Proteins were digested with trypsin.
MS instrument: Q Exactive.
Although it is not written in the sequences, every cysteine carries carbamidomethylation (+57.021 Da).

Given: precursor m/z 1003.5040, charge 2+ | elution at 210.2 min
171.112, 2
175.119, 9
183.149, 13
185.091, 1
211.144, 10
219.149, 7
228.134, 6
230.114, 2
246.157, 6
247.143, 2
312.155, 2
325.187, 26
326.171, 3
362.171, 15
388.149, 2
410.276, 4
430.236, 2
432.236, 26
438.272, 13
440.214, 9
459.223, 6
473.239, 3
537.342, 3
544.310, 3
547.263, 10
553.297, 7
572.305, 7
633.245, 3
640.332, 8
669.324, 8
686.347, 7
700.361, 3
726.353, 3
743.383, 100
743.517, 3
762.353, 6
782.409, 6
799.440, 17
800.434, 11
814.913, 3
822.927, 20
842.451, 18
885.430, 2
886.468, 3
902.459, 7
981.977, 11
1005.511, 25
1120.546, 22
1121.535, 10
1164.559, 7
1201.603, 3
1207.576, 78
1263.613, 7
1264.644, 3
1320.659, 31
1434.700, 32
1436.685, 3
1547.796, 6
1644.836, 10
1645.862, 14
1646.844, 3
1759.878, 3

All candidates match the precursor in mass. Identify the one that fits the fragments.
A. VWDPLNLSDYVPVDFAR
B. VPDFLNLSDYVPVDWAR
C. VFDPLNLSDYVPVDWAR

C: VFDPLNLSDYVPVDWAR.

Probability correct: 0.99
Annotation: 175.119 y1 | 183.149 internal PL-CO | 211.144 internal PL | 219.149 a2 | 228.134 internal LN | 246.157 y2 | 247.143 b2 | 312.155 internal PVD | 325.187 internal PLN | 326.171 internal DPL | 362.171 b3 | 432.236 y3 | 438.272 internal PLNL | 440.214 internal DPLN | 459.223 b4 | 473.239 internal FDPL | 544.310 a5 | 547.263 y4 | 572.305 b5 | 640.332 internal PLNLSD | 669.324 b6-NH3 | 686.347 b6 | 726.353 y6-NH3 | 743.383 y6 | 782.409 b7-NH3 | 799.440 b7 | 822.927 y14++ | 842.451 y7 | 886.468 b8 | 1005.511 y8 | 1120.546 y9 | 1164.559 b10 | 1207.576 y10 | 1263.613 b11 | 1320.659 y11 | 1434.700 y12 | 1547.796 y13 | 1644.836 y14 | 1759.878 y15